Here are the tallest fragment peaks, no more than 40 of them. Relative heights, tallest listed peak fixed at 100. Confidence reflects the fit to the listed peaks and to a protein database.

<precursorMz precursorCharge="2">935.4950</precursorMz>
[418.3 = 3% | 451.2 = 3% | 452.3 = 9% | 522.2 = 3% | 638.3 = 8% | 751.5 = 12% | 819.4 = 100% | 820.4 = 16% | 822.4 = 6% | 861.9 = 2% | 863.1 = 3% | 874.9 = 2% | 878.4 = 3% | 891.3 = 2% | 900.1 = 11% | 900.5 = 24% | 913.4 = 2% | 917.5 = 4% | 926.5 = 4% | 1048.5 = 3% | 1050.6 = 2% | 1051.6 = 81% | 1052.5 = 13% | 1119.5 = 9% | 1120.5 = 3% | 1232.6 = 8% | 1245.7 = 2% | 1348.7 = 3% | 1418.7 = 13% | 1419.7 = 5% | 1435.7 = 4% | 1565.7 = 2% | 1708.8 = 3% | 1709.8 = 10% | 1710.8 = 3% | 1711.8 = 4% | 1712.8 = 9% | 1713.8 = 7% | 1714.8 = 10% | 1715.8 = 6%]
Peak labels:
522.2	y4
819.4	y7
1048.5	y9
1119.5	y10
1418.7	y12
452.3	b1
638.3	b2
751.5	b3
822.4	b4
1051.6	b6
1348.7	b9
1435.7	b10
418.3	y3-NH3
917.5	y8-NH3
926.5	parent-H2O^2+
820.4	y7 M+1
1052.5	b6 M+1
1120.5	y10 M+1
1419.7	y12 M+1
Best hit: (+304.21)-FWIANDPTVSPYR
ID confidence: 99%
Modified residues: a TMTpro tag on the N-terminus; Elemental formula: C82[13C]7H129N19[15N]2O23; Theoretical neutral mass: 1868.9746 Da; Mass error: +0.5 ppm; Explained intensity: 72%; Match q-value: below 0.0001; Protein: Putative 3-methyladenine DNA glycosylase (KY5_1695c, A0A291Q5F1); Protein positions: 192-204; Protein's organism: Streptomyces formicae

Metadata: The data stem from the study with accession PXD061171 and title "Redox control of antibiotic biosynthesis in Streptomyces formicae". Sampled organism(s): Streptomyces formicae. Experimental condition: material: whole-cell biomass; medium: SFM agar; time: 5 days growth. The proteins were cleaved with trypsin. Precursors were fragmented using CID; instrument: Orbitrap Eclipse. Expect fragment mass errors of up to 0.5 m/z.